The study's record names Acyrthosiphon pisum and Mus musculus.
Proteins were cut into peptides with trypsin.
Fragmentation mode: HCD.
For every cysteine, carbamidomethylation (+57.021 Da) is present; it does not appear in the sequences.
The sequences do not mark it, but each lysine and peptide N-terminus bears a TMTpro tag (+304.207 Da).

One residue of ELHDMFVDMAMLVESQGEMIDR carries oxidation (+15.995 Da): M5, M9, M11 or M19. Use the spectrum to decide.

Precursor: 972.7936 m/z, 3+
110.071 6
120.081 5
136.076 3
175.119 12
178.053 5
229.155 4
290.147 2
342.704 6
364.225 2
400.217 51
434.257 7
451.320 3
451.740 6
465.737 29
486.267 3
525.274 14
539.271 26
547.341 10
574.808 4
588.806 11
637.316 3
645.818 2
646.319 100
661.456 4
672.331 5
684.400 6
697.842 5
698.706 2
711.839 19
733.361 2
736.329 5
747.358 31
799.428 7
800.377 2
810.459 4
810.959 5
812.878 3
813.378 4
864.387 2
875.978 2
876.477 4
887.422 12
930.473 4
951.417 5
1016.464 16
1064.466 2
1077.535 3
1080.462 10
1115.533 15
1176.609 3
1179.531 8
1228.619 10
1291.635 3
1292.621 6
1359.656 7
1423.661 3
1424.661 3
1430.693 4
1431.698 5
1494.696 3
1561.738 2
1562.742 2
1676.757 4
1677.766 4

Supporting ion data: y9 at 1080.462, y10 at 1179.531 and y11 at 1292.621. Fit: M19, not M11. The signal assigned to b9^2+ at 711.839, b10^2+ at 747.358 and y9 at 1080.462 is compatible with M19 and not with M9. Agreement with b5^2+ at 465.737, b8^2+ at 646.319 and b10^2+ at 747.358 is found for M19 but not for M5. ELHDMFVDMAMLVESQGEM(ox)IDR, with M19 as the site.

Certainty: very strong, 99%
Ions assigned: y1 (175.119), y2 (290.147), y6 (736.329), y7 (864.387), y8 (951.417), y9 (1080.462), y10 (1179.531), y11 (1292.621), y12 (1423.661), y13 (1494.696), y14^2+ (813.378), b1 (434.257), b2 (547.341), b3 (684.400), b3^2+ (342.704), b4 (799.428), b4^2+ (400.217), b5 (930.473), b5^2+ (465.737), b6 (1077.535), b6^2+ (539.271), b7 (1176.609), b7^2+ (588.806), b8 (1291.635), b8^2+ (646.319), b9^2+ (711.839), b10^2+ (747.358), b11^2+ (812.878), y4-CH4SO (486.267), y6-CH4SO (672.331), y8-CH4SO (887.422), y9-CH4SO (1016.464), y10-CH4SO (1115.533), y11-CH4SO (1228.619), y12-CH4SO (1359.656), y13-CH4SO (1430.693), y14-CH4SO (1561.738), y15-CH4SO (1676.757), b8-H2O^2+ (637.316), imm(H) (110.071), imm(F) (120.081), y12 isotope (1424.661), y13-CH4SO isotope (1431.698), y14-CH4SO isotope (1562.742), y15-CH4SO isotope (1677.766)